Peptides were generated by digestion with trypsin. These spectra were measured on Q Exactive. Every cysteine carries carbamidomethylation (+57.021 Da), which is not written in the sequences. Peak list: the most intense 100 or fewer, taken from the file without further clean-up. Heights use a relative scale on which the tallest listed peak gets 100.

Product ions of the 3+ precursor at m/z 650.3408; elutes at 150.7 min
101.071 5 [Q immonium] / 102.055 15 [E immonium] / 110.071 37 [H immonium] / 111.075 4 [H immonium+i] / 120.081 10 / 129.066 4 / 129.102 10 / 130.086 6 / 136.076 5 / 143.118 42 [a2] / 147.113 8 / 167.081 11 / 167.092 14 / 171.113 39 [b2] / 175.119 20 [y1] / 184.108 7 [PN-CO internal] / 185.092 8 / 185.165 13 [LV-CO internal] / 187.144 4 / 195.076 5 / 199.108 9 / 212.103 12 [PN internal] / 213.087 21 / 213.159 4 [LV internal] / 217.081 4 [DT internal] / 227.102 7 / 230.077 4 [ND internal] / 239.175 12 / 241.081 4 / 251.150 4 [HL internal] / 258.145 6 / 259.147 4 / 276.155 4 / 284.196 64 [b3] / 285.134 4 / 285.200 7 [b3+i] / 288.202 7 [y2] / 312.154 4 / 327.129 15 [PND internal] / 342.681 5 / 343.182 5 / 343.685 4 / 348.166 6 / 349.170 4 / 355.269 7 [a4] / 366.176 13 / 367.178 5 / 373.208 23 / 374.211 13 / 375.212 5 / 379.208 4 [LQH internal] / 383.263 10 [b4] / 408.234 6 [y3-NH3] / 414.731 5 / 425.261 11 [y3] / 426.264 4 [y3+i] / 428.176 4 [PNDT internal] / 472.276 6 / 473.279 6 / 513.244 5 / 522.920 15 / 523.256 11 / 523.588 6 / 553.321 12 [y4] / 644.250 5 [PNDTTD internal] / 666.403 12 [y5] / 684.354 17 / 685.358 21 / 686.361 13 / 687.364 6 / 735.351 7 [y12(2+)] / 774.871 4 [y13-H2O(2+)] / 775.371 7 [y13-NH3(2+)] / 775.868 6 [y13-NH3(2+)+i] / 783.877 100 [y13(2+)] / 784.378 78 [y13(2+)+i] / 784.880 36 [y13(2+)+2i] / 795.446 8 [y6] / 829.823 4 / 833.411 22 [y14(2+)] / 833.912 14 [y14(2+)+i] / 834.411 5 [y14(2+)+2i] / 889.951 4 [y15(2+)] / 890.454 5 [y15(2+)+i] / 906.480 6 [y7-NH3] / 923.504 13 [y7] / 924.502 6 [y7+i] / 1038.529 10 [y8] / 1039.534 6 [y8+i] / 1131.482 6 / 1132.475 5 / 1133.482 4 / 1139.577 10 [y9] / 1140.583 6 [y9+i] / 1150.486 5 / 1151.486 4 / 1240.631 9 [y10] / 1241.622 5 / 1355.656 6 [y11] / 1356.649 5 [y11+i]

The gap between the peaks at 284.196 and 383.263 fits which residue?
The spacing comes out at 99.067. That corresponds to valine (V), residue mass 99.068.

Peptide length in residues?
The peptide is 17 residues long.

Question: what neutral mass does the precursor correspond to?
1948.001 Da, which is the difference m/z − 1.00728 multiplied by 3.

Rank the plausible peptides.
- GLLVPNDTTDQELQHLR (near certain, 99%)
Looks chimeric with: EVHFFEEETIPDVPEK [z=3] - y1 147.113, y2 276.155, b3 366.176, y3 373.208, y4 472.276, b4 513.244, y6 684.354